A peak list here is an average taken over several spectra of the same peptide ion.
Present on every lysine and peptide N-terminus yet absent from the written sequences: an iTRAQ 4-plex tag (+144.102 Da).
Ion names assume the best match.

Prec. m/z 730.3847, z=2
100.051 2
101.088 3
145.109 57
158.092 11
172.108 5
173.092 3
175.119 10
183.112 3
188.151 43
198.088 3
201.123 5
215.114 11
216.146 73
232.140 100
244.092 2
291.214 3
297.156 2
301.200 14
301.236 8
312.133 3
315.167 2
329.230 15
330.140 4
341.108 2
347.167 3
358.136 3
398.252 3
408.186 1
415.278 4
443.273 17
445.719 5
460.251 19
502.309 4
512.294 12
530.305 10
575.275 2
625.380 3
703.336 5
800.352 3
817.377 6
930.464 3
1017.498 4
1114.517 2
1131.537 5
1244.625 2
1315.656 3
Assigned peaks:
mz,ion
175.119,y1 +R
232.140,y2 +G
347.167,y3 +D
460.251,y4 +L
575.275,y5 +D
703.336,y7 +GA
817.377,y8 +N
930.464,y9 +L
1017.498,y10 +S
1131.537,y11 +N
1244.625,y12 +I
216.146,b1 +A
329.230,b2 +I
443.273,b3 +N
530.305,b4 +S
158.092,y1-NH3
215.114,y2-NH3
330.140,y3-NH3
800.352,y8-NH3
1114.517,y11-NH3
512.294,b4-H2O
625.380,b5-H2O
188.151,a1
301.236,a2
415.278,a3
502.309,a4
183.112,int. SL-H2O
201.123,int. SL
244.092,int. GAD
297.156,int. INS-H2O
315.167,int. INS
358.136,int. NGAD
145.109,tag ion
Ranking:
1. AINSLNGADLDGR, probability 99%
Elemental formula: C57[13C]3H102N19[15N]O22
Matched intensity: 90%
Bonds covered: 11 of 12
Source protein: 29 kDa ribonucleoprotein, chloroplastic (CP29A, Q43349)
Taxon: Arabidopsis thaliana
Residues the ladder does not order: G7-A8

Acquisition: The sample material stems from Arabidopsis thaliana. The experiment used HCD for fragmentation.